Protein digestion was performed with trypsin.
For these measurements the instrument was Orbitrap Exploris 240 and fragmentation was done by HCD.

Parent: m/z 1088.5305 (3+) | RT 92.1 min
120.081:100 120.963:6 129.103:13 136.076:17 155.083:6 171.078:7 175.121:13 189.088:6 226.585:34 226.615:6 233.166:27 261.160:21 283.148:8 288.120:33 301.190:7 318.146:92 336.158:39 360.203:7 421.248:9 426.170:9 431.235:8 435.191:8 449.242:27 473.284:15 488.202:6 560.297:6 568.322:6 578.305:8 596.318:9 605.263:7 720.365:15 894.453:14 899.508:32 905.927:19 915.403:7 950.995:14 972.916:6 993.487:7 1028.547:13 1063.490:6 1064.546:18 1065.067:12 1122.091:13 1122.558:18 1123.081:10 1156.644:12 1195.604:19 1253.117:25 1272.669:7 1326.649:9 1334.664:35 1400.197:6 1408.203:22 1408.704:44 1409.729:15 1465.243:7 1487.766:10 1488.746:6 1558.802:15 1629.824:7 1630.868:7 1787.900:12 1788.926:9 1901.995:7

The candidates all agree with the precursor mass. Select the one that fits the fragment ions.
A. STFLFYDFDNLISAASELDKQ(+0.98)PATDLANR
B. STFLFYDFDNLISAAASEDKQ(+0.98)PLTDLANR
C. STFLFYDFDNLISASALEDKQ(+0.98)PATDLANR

Final answer: B, STFLFYDFDNLISAAASEDKQ(+0.98)PLTDLANR. The b and y ions that match come to 15 for A, 18 for B and 15 for C.

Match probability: 99%
Fragment ions:
175.121: y1
360.203: y3
473.284: y4
899.508: y8
1028.547: y9
1156.644: y10
1487.766: y13
1558.802: y14
1629.824: y15
1787.900: y17
894.453: y17^2+
950.995: y18^2+
1064.546: y20^2+
1122.091: y21^2+
1195.604: y22^2+
1253.117: y23^2+
1334.664: y24^2+
1408.203: y25^2+
189.088: b2
336.158: b3
449.242: b4
596.318: b5
171.078: b2-18
318.146: b3-18
431.235: b4-18
578.305: b5-18
421.248: a4
568.322: a5
233.166: internal-FL-28
261.160: internal-FL
288.120: internal-ASE
426.170: internal-FYD
120.081: imm. F
136.076: imm. Y
1408.704: y25^2+ iso1